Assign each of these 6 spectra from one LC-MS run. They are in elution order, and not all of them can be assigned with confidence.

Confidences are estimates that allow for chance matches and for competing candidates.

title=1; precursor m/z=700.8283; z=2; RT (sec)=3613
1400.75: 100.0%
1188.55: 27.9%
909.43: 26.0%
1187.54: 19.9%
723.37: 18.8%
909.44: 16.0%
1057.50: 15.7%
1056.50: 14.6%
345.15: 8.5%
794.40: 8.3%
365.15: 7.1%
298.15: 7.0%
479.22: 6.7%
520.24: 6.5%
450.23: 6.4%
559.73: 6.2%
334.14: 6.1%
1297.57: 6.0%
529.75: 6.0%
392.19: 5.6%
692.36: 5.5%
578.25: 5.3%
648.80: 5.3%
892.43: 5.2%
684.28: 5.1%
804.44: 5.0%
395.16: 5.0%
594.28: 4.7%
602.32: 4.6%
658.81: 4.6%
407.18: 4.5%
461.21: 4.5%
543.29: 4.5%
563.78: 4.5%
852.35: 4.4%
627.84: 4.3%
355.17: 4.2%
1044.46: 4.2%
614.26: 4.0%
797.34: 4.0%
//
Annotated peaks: y6 723.37 | y7 +A 794.40 | y8 +N[Deamidated] 909.43 | y9 +F 1056.50 | y10 +M 1187.54 | y10²⁺ 594.28 | b3 +NVM 345.15 | y5-NH3 543.29 | y9-NH3²⁺ 520.24 | FN[Deamidated]A internal 334.14 | y9 13C 1057.50 | y10 13C 1188.55
Best match: NVMFN[Deamidated]AYDIANK
Estimated confidence: high
Modified residues: deamidation on N5

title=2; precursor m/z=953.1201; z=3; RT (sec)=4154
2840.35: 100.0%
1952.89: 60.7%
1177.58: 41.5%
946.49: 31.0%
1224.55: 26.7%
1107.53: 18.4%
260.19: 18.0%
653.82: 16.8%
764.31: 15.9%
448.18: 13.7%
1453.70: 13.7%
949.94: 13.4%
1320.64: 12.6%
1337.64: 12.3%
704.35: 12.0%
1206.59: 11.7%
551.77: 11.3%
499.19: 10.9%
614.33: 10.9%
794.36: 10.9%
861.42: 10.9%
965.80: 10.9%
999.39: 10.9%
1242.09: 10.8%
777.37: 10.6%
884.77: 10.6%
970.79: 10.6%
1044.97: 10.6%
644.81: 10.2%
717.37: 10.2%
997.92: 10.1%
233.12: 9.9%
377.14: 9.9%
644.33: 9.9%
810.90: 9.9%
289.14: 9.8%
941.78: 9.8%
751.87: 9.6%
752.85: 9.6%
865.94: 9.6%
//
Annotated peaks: y6 717.37 | y11 1177.58 | b3 +FDN 377.14 | b4 +A 448.18 | b11 1224.55 | b12 +L 1337.64 | b18 1952.89 | y10-H2O²⁺ 551.77 | y12-NH3²⁺ 644.81 | y14-H2O²⁺ 751.87
Best match: FDNAYGTNDLILNTQGNTTSNN[Deamidated]EVLK
Estimated confidence: low
Close rivals: FDNAYGTNDLILNTQGNTTSN[Deamidated]NEVLK, low
Too few site-determining ions to place the modification firmly.

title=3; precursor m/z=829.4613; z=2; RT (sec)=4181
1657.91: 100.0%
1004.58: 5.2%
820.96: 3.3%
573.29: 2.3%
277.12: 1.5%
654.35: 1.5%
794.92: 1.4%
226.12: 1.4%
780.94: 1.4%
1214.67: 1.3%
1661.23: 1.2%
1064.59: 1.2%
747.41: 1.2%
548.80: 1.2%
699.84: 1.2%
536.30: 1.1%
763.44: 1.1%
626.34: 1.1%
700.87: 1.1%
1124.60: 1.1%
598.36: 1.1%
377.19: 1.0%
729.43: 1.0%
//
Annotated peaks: none
Best match: unknown

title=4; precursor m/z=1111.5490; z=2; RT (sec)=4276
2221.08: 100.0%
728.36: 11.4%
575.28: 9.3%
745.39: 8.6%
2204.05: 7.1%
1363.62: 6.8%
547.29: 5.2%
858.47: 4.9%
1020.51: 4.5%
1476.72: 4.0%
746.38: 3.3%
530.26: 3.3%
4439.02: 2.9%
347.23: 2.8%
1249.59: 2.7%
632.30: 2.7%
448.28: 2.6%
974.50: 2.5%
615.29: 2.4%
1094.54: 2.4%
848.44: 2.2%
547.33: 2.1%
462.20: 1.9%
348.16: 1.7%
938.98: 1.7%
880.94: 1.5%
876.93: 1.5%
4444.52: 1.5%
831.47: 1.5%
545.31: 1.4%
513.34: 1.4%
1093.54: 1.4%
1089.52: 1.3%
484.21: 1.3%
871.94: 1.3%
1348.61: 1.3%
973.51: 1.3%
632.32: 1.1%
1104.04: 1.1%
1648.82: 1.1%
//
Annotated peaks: y3 +TVK 347.23 | y4 +T 448.28 | y8 848.44 | y10 +TA 1020.51 | y13 +DNN 1363.62 | y14 +L 1476.72 | b3 +FAE 348.16 | b7 746.38 | y17-NH3²⁺ 871.94 | b6-H2O 615.29 | b7-H2O 728.36
Best match: FAEDLGILDNNTADDAVTTVK
Estimated confidence: high
Modified residues: none
Peptide ends: one end was not made by the enzyme

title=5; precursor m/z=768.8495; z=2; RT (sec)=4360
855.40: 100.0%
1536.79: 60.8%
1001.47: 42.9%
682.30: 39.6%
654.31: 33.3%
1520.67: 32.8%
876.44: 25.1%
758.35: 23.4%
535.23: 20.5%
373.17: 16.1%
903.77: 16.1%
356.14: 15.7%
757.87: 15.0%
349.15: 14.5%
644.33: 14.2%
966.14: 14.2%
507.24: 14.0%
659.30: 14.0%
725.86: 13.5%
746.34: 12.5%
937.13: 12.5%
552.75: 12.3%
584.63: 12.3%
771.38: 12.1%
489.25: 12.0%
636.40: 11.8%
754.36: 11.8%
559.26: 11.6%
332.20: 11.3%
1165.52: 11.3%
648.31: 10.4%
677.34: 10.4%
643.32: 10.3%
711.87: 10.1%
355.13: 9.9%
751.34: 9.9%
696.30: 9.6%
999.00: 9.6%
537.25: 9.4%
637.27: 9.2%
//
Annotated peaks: y5 643.32 | y6 +N[Deamidated] 758.35 | y7 +P 855.40 | y9 +YF 1165.52 | b4 535.23 | b5 +F 682.30 | b3-NH3 355.13 | a5 654.31 | GQY internal 349.15
Best match: WGQYFPN[Deamidated]FGTYR
Estimated confidence: high
Modified residues: deamidation on N7

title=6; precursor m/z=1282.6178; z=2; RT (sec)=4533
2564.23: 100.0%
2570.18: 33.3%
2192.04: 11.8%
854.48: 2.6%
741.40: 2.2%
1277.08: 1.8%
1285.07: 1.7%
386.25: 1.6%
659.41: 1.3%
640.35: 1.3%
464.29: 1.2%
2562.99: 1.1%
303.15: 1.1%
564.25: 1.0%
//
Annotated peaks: y5 564.25 | y22 2192.04 | b7 640.35 | b8 +T 741.40 | b9 +L 854.48 | precursor 2564.23
Best match: GMLAPGITLPGSFGQSAAQTN[Deamidated]SGNMR
Estimated confidence: very low
Close rivals: GMLAPGITLPGSFGQSAAQ[Deamidated]TNSGNMR, very low; GMLAPGITLPGSFGQ[Deamidated]SAAQTNSGNMR, very low
Too few site-determining ions to place the modification firmly.

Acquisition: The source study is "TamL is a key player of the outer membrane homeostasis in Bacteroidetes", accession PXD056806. The specimen is from Flavobacterium johnsoniae. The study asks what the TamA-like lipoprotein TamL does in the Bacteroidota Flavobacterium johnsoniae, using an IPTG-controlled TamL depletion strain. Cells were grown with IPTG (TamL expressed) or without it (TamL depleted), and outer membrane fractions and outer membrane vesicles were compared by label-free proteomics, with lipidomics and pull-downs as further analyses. Conditions of this sample: medium: CYE medium. The sample was digested using trypsin. MS instrument: timsTOF Pro.